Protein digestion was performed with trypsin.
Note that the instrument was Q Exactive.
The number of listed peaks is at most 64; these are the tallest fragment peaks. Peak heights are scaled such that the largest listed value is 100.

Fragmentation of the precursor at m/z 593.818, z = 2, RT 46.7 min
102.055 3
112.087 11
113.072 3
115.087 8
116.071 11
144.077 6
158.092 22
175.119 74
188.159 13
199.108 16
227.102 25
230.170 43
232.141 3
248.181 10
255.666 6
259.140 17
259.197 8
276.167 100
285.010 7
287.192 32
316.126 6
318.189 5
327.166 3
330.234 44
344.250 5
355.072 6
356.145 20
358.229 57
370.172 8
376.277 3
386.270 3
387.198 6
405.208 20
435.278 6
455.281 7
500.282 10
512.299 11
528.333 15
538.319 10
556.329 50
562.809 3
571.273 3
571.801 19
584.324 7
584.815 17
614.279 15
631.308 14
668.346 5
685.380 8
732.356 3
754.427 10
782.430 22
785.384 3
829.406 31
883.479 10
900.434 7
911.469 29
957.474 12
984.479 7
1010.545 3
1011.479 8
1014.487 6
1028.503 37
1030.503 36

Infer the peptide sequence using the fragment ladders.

Precursor m/z 593.818, charge 2+, neutral mass 1185.621 Da.

y series (read from the C-terminus; start 19.018, water plus a proton):
y1 175.119: +156.101 = R
y2 276.167: +101.048 = T
y3 405.208: +129.041 = E
y5 631.308: +226.100 = a gap that fits E + P (order open)
y6 732.356: +101.048 = T
y7 829.406: +97.050 = P
y8 900.434: +71.028 = A
From the final y ion to the full peptide (MH+): 286.19 = G with the terminal +229.16

The b-ion series, read from the N-terminus, with a start of 1.007 (one proton):
b1 287.192: +286.185 = G with the terminal +229.16
b2 358.229: +71.037 = A
b3 455.281: +97.052 = P
b4 556.329: +101.048 = T
b6 782.430: +226.101 = a gap that fits E + P (order open)
b7 911.469: +129.039 = E
Gap between the last b ion and the whole peptide (MH+, less water): 257.15 = a gap that fits R + T (order open)

Combined: [TMT6plex]-GAPT<gap 226.101>ETR. These steps give only the mass of each gap.

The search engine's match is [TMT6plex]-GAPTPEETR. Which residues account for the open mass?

Gap 226.101 -> PE (226.095)
Peptide mass: 1185.619 Da (calculated).

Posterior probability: 0.99
Peaks accounted for: 276.167 (y2), 175.119 (y1), 358.229 (b2), 556.329 (b4), 330.234 (a2), 230.170 (tag ion), 287.192 (b1), 829.406 (y7), 911.469 (b7), 227.102 (PE internal), 158.092 (y1-NH3), 782.430 (b6), 356.145 (PEE internal), 405.208 (y3), 259.140 (y2-NH3), 584.815 (p-H2O++), 199.108 (PT internal), 614.279 (y5-NH3), 528.333 (a4), 631.308 (y5), 112.087 (Imm-R-NH3), 538.319 (b4-H2O), 754.427 (a6), 259.197 (a1), 900.434 (y8), 455.281 (b3), 387.198 (y3-H2O), 102.055 (Imm-E), 732.356 (y6)